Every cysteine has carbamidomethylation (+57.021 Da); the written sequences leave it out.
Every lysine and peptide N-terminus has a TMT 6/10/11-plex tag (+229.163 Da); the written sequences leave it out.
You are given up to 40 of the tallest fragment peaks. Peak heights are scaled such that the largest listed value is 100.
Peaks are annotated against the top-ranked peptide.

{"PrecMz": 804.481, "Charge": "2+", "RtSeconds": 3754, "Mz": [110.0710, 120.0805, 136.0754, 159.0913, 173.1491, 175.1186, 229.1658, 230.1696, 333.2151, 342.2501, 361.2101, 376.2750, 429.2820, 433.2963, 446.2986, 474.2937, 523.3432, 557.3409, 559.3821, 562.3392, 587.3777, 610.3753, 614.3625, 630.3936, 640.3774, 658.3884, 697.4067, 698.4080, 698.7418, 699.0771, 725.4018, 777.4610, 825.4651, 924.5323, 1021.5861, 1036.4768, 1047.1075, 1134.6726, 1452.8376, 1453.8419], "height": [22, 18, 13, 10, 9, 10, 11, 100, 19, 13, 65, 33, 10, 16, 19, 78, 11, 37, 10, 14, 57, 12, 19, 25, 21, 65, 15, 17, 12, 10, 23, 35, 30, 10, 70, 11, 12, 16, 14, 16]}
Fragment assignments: y1 at 376.2750, y2 at 523.3432, y3 at 610.3753, y4 at 697.4067, y6 at 825.4651, y7 at 924.5323, y8 at 1021.5861, y9 at 1134.6726, b1 at 361.2101, b2 at 474.2937, b3 at 587.3777, a1 at 333.2151, a2 at 446.2986, a3 at 559.3821, imm(F) at 120.0805, intact tag at 230.1696
Likeliest peptide: MILPVGASSFK
Match confidence: 99%
Competing matches: none close
Modified residues: only the fixed ones
Elemental formula: C69[13C]8H128N14[15N]2O18S
Calculated mass: 1606.9522 Da
Source protein: Beta-enolase (Eno3, P21550)
Position in protein: 169-179
Observed mass: 1606.947 Da
Residues the ladder does not order: G6-A7

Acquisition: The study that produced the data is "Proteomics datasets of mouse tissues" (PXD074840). The sample was obtained from Mus musculus. Experimental condition: strain: C57BL/6N; sex: male and female mixed in TMT set. Protease used: trypsin. Tandem mass spectra were obtained on Orbitrap Exploris 240 by means of HCD fragmentation.